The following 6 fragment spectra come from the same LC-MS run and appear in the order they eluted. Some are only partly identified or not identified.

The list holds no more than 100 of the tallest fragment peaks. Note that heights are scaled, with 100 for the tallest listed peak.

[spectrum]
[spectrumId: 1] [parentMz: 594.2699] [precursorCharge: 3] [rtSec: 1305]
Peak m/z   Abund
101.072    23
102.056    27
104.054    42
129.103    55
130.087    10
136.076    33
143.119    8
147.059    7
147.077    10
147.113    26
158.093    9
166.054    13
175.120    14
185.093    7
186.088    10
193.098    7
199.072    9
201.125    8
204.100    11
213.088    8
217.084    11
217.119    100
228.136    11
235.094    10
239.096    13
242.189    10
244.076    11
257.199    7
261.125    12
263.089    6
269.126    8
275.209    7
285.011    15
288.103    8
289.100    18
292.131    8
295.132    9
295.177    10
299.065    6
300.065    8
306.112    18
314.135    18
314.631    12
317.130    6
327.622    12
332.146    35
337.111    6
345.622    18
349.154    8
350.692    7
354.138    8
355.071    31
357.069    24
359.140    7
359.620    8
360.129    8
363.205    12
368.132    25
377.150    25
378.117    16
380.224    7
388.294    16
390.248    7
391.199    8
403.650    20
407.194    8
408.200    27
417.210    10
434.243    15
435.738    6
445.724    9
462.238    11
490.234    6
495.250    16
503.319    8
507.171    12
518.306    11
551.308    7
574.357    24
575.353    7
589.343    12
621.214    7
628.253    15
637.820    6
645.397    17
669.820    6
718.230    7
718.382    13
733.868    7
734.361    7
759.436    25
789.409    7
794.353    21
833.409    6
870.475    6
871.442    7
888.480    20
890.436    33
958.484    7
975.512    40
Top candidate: (carb)-MNAM(ox)NNASENAADLKK, likely, 80%
Marked peaks: 102.06 E immonium, 104.05 M immonium, 129.10 y_1-H2O+, 130.09 y_1-NH3+, 147.06 a_1+, 147.11 y_1+, 257.20 y_2-H2O+, 275.21 y_2+, 289.10 b_2+, 360.13 b_3+, 380.22 y_7++, 388.29 y_3+, 435.74 y_8-H2O++, 503.32 y_4+, 507.17 b_4+, 574.36 y_5+, 621.21 b_5+, 637.82 y_12++, 645.40 y_6+, 718.23 b_6-NH3+, 759.44 y_7+, 870.48 y_8-H2O+, 888.48 y_8+, 958.48 y_9-NH3+, 975.51 y_9+

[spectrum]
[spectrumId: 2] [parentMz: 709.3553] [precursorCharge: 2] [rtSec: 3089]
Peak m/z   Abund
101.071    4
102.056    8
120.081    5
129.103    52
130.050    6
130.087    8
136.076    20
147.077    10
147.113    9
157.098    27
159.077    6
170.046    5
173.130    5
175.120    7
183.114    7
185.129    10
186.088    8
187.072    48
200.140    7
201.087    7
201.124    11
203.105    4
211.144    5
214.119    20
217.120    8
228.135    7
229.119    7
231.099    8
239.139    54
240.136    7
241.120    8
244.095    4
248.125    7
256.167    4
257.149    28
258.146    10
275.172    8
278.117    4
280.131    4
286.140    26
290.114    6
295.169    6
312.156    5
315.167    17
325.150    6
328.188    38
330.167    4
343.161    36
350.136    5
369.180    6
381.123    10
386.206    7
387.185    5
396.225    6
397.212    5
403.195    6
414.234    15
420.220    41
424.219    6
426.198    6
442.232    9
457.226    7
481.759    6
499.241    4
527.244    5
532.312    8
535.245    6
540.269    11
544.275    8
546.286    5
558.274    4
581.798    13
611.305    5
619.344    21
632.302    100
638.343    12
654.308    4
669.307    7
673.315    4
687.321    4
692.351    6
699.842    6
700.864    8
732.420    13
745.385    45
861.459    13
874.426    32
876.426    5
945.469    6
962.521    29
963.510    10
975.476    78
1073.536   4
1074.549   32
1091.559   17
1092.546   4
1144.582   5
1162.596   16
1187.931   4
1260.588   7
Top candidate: GVGEVTELPDGTSR selected as M+1, confident, 99%
Matched intensity: 45%
Marked peaks: 102.06 E immonium, 129.10 a_2+, 157.10 b_2+, 175.12 y_1+, 214.12 b_3+, 286.14 int. VGE, 312.16 int. EVT-H2O, 315.17 a_4+, 325.15 b_4-H2O+, 330.17 int. EVT, 343.16 b_4+, 387.19 int. GEVT, 403.20 y_4-NH3+, 414.23 a_5+, 420.22 y_4+, 424.22 b_5-H2O+, 442.23 b_5+, 535.25 y_5+, 632.30 y_6+, 654.31 b_7-H2O+, 699.84 precursor-H2O++, 745.39 y_7+, 874.43 y_8+, 975.48 y_9+, 1074.55 y_10+

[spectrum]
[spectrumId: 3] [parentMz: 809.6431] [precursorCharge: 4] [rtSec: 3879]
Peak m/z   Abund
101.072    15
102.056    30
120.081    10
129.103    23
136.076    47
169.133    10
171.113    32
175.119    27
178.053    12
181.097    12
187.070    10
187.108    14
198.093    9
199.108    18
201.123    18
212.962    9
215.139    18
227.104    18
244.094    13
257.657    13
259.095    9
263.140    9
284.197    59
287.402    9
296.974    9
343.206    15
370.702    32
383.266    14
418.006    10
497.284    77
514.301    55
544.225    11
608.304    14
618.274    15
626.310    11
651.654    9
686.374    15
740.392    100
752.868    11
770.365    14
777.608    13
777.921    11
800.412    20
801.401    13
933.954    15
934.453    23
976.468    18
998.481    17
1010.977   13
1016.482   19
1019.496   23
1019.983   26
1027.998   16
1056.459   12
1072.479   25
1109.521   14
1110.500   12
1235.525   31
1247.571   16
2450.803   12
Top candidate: KTVEDLNSEYSTGIREQSPTEEPEPLER selected as M+2, likely, 80%; or KTVEDLN(deam)SEYSTGIREQSPTEEPEPLER selected as M+1, unlikely, 10%
Marked peaks under the best match: 101.07 Q immonium, 102.06 E immonium, 136.08 Y immonium, 175.12 y_1+, 257.66 y_4++, 370.70 y_6++, 514.30 y_4+, 608.30 b_16+++, 626.31 y_5-NH3+, 686.37 b_6+, 740.39 y_6+, 800.41 b_7+, 933.95 y_16++, 934.45 y_16++ isotope, 998.48 y_8+, 1010.98 b_18-NH3++, 1016.48 b_9+, 1019.50 b_18++, 1028.00 y_18++, 1109.52 y_19++, 1247.57 b_22++

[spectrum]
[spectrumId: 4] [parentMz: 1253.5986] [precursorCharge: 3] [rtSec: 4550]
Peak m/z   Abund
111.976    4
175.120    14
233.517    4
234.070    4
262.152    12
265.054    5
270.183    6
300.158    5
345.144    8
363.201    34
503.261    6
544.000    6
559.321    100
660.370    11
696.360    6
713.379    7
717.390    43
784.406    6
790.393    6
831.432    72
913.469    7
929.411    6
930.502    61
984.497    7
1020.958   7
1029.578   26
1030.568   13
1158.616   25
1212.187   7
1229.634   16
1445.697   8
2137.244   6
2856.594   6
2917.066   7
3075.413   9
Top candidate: GVLSQEVAEASNHETTDSALEGSSEAEVVNGTPVTSR selected as M+1, probable, 85%
Matched intensity: 83%
Marked peaks: 175.12 y_1+, 262.15 y_2+, 270.18 b_3+, 300.16 int. EVA, 345.14 int. SQE, 363.20 y_3+, 559.32 y_5+, 660.37 y_6+, 696.36 b_7-NH3+, 713.38 b_7+, 717.39 y_7+, 784.41 b_8+, 831.43 y_8+, 913.47 b_9+, 930.50 y_9+, 984.50 b_10+, 1029.58 y_10+, 1158.62 y_11+, 1229.63 y_12+, 1445.70 y_14+

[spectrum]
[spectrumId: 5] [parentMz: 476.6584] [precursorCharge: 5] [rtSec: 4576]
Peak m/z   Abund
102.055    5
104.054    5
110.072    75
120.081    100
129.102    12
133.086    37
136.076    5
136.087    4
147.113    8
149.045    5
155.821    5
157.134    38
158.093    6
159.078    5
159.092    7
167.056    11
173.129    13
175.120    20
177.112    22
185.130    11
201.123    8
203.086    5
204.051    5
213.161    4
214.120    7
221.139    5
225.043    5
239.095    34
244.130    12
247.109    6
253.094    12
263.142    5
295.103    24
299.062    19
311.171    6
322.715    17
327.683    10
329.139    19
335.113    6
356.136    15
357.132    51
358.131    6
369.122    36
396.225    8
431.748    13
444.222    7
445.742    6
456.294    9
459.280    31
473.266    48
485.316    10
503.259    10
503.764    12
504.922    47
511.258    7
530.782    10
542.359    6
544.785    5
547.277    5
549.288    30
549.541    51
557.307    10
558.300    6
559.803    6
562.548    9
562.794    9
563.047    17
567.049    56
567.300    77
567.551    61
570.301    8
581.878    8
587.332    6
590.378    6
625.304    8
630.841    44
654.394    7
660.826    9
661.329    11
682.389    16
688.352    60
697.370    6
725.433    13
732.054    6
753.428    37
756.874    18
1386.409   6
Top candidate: LASERLPVHDSIDWDRISLR selected as M+1, confident, 99%
Matched intensity: 29%
Marked peaks: 102.06 E immonium, 110.07 H immonium, 157.13 a_2+, 158.09 y_1-NH3+, 159.09 W immonium, 175.12 y_1+, 185.13 b_2+, 322.72 y_5++, 444.22 int. ASER, 473.27 y_7++, 504.92 y_12+++, 530.78 y_8++, 557.31 b_5+, 559.80 b_10++, 570.30 y_14+++, 587.33 y_9++, 630.84 y_10++, 688.35 y_11++, 732.05 y_18+++, 756.87 y_12++

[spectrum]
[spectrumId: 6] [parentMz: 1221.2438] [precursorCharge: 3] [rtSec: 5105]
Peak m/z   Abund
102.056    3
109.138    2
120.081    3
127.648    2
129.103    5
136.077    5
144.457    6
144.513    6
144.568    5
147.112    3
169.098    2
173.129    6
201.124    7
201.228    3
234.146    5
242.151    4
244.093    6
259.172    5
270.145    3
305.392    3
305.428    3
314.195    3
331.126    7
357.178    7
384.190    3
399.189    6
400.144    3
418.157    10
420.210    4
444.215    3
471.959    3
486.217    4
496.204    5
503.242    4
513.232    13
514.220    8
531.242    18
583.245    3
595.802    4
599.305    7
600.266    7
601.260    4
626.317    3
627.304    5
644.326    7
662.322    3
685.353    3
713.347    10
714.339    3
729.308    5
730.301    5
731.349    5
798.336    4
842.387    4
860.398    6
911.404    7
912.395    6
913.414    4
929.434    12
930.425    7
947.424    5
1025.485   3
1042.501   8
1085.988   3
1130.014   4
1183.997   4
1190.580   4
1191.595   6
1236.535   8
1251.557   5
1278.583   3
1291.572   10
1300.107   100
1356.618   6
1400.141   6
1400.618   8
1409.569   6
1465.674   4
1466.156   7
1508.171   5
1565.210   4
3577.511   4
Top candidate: ISSNELSESLPPFSTSTSESC(cam)LDAEATRLEGESK selected as M+3, probable, 90%
Matched intensity: 62%
Marked peaks: 102.06 E immonium, 120.08 F immonium, 129.10 y_1-H2O+, 147.11 y_1+, 173.13 a_2+, 201.12 b_2+, 234.15 y_2+, 244.09 int. NE, 270.15 b_3-H2O+, 331.13 int. SNE, 357.18 int. NEL, 384.19 b_4-H2O+, 418.16 int. SSNE, 420.21 y_4+, 503.24 a_5+, 513.23 b_5-H2O+, 514.22 b_5-NH3+, 531.24 b_5+, 595.80 y_11++, 626.32 b_6-H2O+, 627.30 b_6-NH3+, 644.33 b_6+, 713.35 b_7-H2O+, 714.34 b_7-NH3+, 731.35 b_7+, 842.39 b_8-H2O+, 860.40 b_8+, 929.43 b_9-H2O+, 947.42 b_9+, 1042.50 b_10-H2O+, 1085.99 y_20++, 1190.58 y_11+, 1251.56 y_23++, 1291.57 y_24-NH3++, 1300.11 y_24++, 1356.62 y_25++, 1400.14 y_26++, 1508.17 y_28++

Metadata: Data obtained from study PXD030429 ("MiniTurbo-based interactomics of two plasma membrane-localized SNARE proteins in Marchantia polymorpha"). The sample was taken from Marchantia polymorpha. Cleaved with trypsin. Fragmentation: HCD; instrument: Q Exactive.